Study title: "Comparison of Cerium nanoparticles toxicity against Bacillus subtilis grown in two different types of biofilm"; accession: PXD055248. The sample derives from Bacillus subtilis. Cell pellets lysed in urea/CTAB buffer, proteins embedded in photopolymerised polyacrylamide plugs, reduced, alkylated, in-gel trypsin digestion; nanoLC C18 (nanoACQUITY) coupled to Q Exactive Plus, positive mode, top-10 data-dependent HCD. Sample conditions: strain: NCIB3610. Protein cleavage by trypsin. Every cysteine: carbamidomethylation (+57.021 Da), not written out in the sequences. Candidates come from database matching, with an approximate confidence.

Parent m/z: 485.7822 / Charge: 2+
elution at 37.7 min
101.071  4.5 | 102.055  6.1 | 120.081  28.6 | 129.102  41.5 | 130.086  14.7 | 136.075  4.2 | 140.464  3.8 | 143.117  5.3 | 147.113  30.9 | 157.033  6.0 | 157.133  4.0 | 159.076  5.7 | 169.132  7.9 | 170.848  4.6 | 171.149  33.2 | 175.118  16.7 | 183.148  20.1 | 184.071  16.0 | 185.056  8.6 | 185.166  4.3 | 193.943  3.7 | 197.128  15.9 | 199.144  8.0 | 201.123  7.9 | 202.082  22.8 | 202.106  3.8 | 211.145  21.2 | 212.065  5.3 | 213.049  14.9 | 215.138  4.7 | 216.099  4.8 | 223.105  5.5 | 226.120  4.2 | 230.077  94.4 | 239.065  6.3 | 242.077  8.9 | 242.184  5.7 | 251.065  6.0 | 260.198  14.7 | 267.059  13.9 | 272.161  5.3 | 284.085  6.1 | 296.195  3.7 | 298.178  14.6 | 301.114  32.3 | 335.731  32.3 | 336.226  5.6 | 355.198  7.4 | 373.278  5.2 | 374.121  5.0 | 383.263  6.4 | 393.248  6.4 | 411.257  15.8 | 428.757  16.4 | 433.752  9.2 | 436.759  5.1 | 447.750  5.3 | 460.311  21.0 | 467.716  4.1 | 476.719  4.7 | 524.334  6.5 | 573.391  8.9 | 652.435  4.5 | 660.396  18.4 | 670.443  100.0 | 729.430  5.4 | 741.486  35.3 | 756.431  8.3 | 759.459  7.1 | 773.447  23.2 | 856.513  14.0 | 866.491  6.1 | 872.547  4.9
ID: NDAPLSLLK (prob. 0.99)
Chemical formula: C43H75N11O14
Calculated monoisotopic mass: 969.5495 Da
Error: +0.4 ppm
Matched intensity: 60%
Backbone bonds with an ion: 8 of 8
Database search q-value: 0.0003
Precursor neutral mass: 969.550 Da
Stretches of unproven order: none
Peak labels: 129.102 y1-H2O+ | 130.086 y1-NH3+ | 147.113 y1+ | 183.148 internal PL-CO | 201.123 internal LS | 202.082 a2+ | 211.145 internal PL | 212.065 b2-H2O+ | 213.049 b2-NH3+ | 230.077 b2+ | 242.184 y2-H2O+ | 260.198 y2+ | 284.085 b3-NH3+ | 298.178 internal PLS | 301.114 b3+ | 335.731 y6++ | 373.278 y3+ | 411.257 internal PLSL | 428.757 y8++ | 460.311 y4+ | 573.391 y5+ | 652.435 y6-H2O+ | 670.443 y6+ | 741.486 y7+ | 856.513 y8+